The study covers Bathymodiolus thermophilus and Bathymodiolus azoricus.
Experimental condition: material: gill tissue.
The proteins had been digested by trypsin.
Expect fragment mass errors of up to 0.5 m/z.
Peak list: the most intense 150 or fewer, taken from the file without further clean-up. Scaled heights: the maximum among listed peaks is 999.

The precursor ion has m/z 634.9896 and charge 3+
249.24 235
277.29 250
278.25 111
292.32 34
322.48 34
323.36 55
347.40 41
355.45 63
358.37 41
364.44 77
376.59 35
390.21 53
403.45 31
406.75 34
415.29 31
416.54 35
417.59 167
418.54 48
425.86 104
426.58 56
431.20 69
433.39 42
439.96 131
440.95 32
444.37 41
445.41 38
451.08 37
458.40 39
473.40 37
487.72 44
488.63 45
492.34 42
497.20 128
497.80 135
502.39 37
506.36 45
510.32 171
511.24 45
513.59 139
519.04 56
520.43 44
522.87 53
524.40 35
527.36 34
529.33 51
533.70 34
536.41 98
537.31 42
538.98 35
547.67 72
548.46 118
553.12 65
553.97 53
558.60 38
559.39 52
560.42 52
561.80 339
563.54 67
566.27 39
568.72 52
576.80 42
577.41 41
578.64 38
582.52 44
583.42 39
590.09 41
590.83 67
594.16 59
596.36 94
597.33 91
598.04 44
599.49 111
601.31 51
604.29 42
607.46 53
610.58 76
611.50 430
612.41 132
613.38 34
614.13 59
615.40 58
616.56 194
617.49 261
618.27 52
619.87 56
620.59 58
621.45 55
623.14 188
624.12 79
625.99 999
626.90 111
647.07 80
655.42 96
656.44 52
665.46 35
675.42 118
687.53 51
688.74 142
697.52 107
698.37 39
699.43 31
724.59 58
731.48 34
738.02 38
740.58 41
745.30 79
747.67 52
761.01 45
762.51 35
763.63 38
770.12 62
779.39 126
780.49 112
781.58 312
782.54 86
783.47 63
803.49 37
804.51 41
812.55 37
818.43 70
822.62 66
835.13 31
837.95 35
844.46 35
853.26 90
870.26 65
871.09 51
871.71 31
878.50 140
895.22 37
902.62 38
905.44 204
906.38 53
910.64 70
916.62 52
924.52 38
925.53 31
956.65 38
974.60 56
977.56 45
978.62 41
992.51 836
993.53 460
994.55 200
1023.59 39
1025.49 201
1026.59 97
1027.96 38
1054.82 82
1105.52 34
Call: VVNHTGGNVDEGITYSIK [0.99]
PTMs: none | Calculated monoisotopic mass: 1901.9483 Da | Precursor mass error: -0.7 ppm | Share of listed intensity explained: 21% | Backbone bonds with an ion: 8 of 17 | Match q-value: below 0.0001 | Measured neutral mass: 1901.947 Da | Order not fixed by the main ion series: N3-G7, G12-I13, Y15-K18
Ions assigned:
439.96: b9++
497.20: b10++
510.32: y4
511.24: y4 13C
513.59: y9++
561.80: b11++
611.50: y5
612.41: y5 13C
647.07: b13++
665.46: b7
697.52: b14++
779.39: b8
781.58: y7
782.54: y7 13C
853.26: y16++
878.50: b9
1025.49: y9
1026.59: y9 13C